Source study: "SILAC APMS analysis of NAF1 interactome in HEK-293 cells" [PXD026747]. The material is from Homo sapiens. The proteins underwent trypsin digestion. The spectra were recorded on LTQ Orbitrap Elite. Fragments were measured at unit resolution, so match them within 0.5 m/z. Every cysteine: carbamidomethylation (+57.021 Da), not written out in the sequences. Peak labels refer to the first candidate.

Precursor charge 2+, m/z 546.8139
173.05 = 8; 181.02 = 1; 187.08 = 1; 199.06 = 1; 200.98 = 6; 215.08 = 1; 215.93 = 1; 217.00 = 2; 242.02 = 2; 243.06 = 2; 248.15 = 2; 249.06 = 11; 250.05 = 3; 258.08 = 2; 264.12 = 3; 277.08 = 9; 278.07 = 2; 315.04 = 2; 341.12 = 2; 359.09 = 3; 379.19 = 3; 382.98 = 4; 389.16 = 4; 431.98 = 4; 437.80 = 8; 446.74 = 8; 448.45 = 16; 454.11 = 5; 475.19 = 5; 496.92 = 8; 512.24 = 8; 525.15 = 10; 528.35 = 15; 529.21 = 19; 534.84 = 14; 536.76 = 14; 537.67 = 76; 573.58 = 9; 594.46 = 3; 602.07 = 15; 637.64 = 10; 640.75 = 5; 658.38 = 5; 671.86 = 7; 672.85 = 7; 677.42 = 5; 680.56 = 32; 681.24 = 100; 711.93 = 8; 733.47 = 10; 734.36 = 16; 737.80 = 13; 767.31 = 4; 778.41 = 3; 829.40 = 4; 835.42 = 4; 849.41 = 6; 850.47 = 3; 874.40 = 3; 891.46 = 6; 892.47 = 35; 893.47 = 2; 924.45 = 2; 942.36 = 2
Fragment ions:
264.12 → y2 +LK[Label:2H(4)]
379.19 → y3 +D
677.42 → y6 +GIQ
734.36 → y7 +G
835.42 → y8 +T
892.47 → y9 +G
446.74 → y9^2
200.98 → b2 +SI
359.09 → b4 +GT
829.40 → b9
874.40 → y9-18
437.80 → y9-18^2
924.45 → b10-18
173.05 → a2
537.67 → prec-18^2
893.47 → y9 M+1
Candidate peptides:
* SIGTGGIQDLK[Label:2H(4)] (prob. 0.98)
PTMs: a SILAC label on K11
Monoisotopic mass: 1091.6124 Da
Precursor error: +0.7 ppm
Species: Homo sapiens
Precursor neutral mass: 1091.613 Da
Residues whose order the peaks leave open: S1-I2, G6-Q8, L10-K11